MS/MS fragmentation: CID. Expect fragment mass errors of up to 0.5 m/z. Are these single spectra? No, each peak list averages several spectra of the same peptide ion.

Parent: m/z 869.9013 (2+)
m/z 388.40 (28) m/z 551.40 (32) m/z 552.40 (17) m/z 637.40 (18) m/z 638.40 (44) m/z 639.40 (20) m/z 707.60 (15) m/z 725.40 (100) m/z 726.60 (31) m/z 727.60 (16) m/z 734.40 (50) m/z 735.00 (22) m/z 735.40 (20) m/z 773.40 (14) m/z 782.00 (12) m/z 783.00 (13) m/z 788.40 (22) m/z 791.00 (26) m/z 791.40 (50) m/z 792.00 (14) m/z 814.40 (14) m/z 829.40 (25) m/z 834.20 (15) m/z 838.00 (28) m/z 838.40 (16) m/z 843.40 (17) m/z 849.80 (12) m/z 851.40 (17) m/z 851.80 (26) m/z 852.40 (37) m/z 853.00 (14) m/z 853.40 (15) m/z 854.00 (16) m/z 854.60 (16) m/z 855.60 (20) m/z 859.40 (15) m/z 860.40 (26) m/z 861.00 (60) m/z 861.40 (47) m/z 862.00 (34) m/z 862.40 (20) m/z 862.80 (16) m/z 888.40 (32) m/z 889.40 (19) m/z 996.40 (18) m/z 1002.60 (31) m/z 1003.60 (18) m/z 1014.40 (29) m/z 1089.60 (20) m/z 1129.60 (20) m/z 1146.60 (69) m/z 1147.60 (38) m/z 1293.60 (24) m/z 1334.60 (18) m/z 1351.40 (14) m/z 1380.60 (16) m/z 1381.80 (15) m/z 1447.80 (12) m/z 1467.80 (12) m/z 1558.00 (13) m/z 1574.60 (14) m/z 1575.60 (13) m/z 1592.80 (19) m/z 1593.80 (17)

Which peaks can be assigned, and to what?
388.40: y3, 551.40: y4, 638.40: y5, 639.40: y5 iso1, 725.40: y6, 726.60: y6 iso1, 734.40: y13++, 791.00: y14++, 851.40: b9, 861.00: prec-H2O++, 888.40: y7, 889.40: y7 iso1, 996.40: b10-H2O, 1002.60: y8, 1003.60: y8 iso1, 1014.40: b10, 1089.60: y9, 1129.60: y10-NH3, 1146.60: y10, 1147.60: y10 iso1, 1293.60: y11, 1334.60: b13-NH3, 1380.60: y12, 1467.80: y13, 1592.80: b15, 1593.80: b15 iso1

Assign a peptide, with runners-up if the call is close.
  SALSSM(+15.99)GSNYSSYLQK 99%